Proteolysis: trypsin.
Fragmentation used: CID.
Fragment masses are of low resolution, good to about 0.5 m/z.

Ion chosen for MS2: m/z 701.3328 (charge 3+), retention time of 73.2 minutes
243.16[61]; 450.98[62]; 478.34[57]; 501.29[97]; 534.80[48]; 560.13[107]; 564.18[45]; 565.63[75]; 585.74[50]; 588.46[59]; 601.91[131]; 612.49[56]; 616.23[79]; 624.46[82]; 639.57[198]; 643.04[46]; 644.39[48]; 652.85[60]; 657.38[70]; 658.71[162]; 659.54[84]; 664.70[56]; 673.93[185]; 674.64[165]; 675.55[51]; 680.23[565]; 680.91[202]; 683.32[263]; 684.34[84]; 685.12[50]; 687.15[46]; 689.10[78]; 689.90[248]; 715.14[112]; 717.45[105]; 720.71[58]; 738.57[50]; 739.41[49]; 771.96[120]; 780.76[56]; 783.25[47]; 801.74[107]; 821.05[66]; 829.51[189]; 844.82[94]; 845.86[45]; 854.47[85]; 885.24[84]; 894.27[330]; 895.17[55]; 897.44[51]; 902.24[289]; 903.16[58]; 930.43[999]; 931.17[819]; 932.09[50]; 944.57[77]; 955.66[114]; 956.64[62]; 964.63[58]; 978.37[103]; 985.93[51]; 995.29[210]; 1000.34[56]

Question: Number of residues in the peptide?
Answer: It contains 18 residues.

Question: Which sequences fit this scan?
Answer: M[Oxidation]PAEDIIFTLTHTDNPDR (99%)

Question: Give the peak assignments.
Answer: 501.29 -> y4, 534.80 -> y9++, 560.13 -> b5, 658.71 -> y11++, 717.45 -> y6, 771.96 -> y13++, 801.74 -> b14++, 829.51 -> y14++, 854.47 -> y7, 885.24 -> y15-H2O++, 894.27 -> y15++, 955.66 -> y8 or b17-H2O++, 964.63 -> b17++, 978.37 -> y17++

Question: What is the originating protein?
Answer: Listeria/Bacterioides repeat-containing protein (SAMN02745229_03511, A0A1M6DFM6, Butyrivibrio fibrisolvens), residues 979 to 996.

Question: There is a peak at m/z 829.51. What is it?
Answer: Identity of m/z 829.51: y14++ - the last 14 residues (DIIFTLTHTDNPDR), charge 2+.

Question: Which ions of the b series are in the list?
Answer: b5, b14 and b17.